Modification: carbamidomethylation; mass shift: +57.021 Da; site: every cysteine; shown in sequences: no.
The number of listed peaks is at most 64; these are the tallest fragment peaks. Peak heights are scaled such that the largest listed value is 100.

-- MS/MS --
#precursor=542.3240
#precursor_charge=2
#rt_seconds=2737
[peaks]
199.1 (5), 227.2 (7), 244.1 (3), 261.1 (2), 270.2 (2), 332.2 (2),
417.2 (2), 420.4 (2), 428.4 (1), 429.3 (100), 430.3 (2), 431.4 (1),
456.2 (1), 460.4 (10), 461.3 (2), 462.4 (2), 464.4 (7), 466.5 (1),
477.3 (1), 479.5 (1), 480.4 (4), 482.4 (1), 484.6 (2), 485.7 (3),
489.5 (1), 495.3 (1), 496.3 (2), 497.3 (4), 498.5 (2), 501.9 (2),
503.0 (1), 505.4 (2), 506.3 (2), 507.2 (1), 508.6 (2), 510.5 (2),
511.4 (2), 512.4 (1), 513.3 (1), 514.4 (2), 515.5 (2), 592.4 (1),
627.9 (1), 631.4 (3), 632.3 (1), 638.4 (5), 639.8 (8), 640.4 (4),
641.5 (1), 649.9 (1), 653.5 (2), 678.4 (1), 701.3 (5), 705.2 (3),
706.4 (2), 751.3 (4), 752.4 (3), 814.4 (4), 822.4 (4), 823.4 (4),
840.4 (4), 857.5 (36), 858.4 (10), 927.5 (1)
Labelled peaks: 429.3 = y8++, 857.5 = y8, 858.4 = y8 isotope, 227.2 = b2, 199.1 = a2, 840.4 = y8-NH3, 823.4 = b8, 631.4 = y6, 244.1 = y2-NH3, 752.4 = b7, 332.2 = y3, 261.1 = y2, 632.3 = y6 isotope
Match: ILPESLVANK
Estimated confidence: almost certain, 98%
Precursor error: -0.1 ppm | Bonds covered: 4 of 9 | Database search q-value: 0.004 | Observed mass: 1082.633 Da | Residues whose order the peaks leave open: P3-E4, S5-V7, N9-K10

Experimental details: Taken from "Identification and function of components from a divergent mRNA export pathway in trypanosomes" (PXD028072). The biological source of the sample is Trypanosoma cruzi Dm28c. Digestion was done with trypsin. Instrument used: LTQ Orbitrap XL ETD. Low-resolution MS/MS; allow 0.5 m/z on fragment masses.